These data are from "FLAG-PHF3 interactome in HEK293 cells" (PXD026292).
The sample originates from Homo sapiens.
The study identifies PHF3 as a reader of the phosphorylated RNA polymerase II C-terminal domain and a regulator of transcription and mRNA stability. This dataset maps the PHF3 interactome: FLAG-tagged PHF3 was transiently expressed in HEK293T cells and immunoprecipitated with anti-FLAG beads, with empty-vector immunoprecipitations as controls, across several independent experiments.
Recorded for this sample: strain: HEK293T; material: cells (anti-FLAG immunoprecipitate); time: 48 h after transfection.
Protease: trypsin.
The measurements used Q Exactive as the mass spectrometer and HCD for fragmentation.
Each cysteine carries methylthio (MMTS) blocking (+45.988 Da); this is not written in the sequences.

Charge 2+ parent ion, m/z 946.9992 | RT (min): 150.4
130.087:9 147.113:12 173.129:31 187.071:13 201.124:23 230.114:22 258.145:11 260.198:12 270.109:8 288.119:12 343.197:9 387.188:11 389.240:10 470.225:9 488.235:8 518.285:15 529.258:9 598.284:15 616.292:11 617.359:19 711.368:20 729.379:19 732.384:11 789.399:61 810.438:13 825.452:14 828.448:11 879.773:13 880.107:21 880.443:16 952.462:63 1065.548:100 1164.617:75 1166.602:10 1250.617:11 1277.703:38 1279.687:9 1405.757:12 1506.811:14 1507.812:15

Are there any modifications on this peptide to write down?
No modification to report.

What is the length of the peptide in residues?
Number of residues: 17.

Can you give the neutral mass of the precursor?
Computed: 1891.984 Da. Method: (m/z − 1.00728) × 2.

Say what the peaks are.
130.087 = y_1-NH3, 147.113 = y_1, 173.129 = a_2, 187.071 = internal GE, 201.124 = b_2, 230.114 = internal TQ, 258.145 = b_3, 260.198 = y_2, 270.109 = internal GET-H2O, 288.119 = internal GET, 343.197 = internal TQL, 387.188 = b_4, 389.240 = y_3, 470.225 = b_5-H2O, 488.235 = b_5, 518.285 = y_4, 598.284 = b_6-H2O, 616.292 = b_6, 711.368 = b_7-H2O, 729.379 = b_7, 732.384 = y_6, 789.399 = y_7, 810.438 = b_8-H2O, 828.448 = b_8, 952.462 = y_8, 1065.548 = y_9, 1164.617 = y_10, 1277.703 = y_11, 1405.757 = y_12, 1506.811 = y_13, 1507.812 = y_13+i

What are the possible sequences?
SLGETQLVLYGDVEELK
Match probability: 0.99

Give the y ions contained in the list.
y1, y2, y3, y4, y6, y7, y8, y9, y10, y11, y12 and y13.

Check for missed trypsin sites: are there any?
There are none.

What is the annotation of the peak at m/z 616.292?
Ion: b_6. m/z: 616.292. Corresponds to the first 6 residues (SLGETQ), charge 1+.